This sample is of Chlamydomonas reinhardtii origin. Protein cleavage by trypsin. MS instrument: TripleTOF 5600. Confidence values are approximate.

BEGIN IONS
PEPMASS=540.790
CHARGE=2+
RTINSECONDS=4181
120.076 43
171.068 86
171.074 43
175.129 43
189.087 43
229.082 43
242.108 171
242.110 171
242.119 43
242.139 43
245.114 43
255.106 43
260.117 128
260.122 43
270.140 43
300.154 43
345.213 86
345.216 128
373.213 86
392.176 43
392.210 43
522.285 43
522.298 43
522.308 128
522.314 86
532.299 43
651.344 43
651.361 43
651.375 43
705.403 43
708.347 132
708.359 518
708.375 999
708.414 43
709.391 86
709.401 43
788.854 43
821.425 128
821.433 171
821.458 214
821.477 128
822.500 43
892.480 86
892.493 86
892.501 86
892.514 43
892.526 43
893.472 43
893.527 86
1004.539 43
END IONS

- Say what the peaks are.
  171.074  b2-H2O
189.087  b2
242.110  b3-H2O
260.122  b3
345.216  a4
373.213  b4
522.308  y4
651.344  y5
708.375  y6
821.458  y7
892.493  y8

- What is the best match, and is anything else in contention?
    STAIGEIFSR [almost certain]

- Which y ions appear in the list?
  y4, y5, y6, y7 and y8.

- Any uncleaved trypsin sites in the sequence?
  Zero missed sites.

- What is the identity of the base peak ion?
  m/z 708.375 is assigned as y6, that is, the last 6 residues (GEIFSR), charge 1+.

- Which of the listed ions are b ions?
  b2, b3 and b4.